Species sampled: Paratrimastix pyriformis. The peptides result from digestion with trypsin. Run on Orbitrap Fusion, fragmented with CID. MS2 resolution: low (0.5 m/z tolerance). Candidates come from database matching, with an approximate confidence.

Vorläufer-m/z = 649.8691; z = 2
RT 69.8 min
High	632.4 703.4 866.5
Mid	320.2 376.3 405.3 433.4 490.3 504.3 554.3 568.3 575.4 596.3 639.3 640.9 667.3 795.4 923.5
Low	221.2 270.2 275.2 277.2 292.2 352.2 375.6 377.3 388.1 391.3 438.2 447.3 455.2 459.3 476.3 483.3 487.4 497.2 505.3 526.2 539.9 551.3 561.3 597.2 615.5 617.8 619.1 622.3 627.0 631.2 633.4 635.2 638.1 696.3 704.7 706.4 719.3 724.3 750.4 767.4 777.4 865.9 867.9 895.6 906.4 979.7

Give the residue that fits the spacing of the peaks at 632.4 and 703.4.
With a residue mass of 71.0, alanine (A) matches the gap of 71.0.

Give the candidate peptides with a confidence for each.
#1 YGVIYAGAQK(+229.16) (0.99)

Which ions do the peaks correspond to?
b2 = 221.2 | a3 = 292.2 | b3 = 320.2 | y5++ = 352.2 | y1 = 376.3 | y1 isotope = 377.3 | a4 = 405.3 | b4 = 433.4 | y2-NH3 = 487.4 | y7++ = 490.3 | y2 = 504.3 | y2 isotope = 505.3 | y8++ = 539.9 | a5 or y9++ = 568.3 | y3 = 575.4 | b5 = 596.3 | b5 isotope = 597.2 | y4-NH3 = 615.5 | y4 = 632.4 | y4 isotope = 633.4 | prec-H2O++ = 640.9 | b6 = 667.3 | y5 = 703.4 | b7-H2O = 706.4 | b7 = 724.3 | b8-H2O = 777.4 | b8 = 795.4 | y6 = 866.5 | b9-NH3 = 906.4 | b9 = 923.5 | y7 = 979.7

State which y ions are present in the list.
y1, y2, y3, y4, y5, y6, y7 and y8.

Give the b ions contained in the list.
b2, b3, b4, b5, b6, b7, b8 and b9.

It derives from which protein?
Phosphoserine aminotransferase (PAPYR_1542, A0ABQ8URU9), residues 195 to 204.